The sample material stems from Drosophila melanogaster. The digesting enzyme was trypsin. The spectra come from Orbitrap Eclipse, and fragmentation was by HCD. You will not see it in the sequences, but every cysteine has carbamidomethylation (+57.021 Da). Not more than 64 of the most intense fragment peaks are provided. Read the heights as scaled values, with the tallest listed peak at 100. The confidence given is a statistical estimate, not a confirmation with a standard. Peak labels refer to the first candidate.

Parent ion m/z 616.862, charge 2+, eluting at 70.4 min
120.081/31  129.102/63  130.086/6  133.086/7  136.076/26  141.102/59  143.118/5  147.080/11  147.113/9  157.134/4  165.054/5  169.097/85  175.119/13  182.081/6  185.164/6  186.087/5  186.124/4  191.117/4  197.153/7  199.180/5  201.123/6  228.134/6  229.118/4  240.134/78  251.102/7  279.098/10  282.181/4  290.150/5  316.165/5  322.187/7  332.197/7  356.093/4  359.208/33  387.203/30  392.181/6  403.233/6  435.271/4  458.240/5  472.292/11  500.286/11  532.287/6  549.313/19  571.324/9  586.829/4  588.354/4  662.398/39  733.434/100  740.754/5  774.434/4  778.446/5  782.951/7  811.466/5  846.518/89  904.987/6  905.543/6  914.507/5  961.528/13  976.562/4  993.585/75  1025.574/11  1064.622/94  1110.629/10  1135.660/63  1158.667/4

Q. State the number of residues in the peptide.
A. 11 residues in total.

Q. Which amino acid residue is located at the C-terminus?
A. Arginine, i.e. R.

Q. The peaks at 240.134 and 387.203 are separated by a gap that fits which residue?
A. A gap of 147.069 fits phenylalanine (F), residue mass 147.068.

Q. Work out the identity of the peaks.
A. 175.12: y1+ +R; 322.19: y2+ +F; 435.27: y3+ +L; 549.31: y4+ +N; 662.40: y5+ +I; 733.43: y6+ +A; 846.52: y7+ +L; 993.59: y8+ +F; 1064.62: y9+ +A; 1135.66: y10+ +A; 169.10: b2+ +PA; 240.13: b3+ +A; 387.20: b4+ +F; 500.29: b5+ +L; 571.32: b6+ +A; 532.29: y4-NH3+; 976.56: y8-NH3+; 141.10: a2+; 359.21: a4+; 472.29: a5+; 228.13: internal IN; 290.15: internal AAF; 332.20: internal AFL; 403.23: internal AAFL; 120.08: imm(F)

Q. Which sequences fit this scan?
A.
- PAAFLAINLFR [0.99]

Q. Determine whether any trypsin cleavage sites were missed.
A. Missed sites: 0.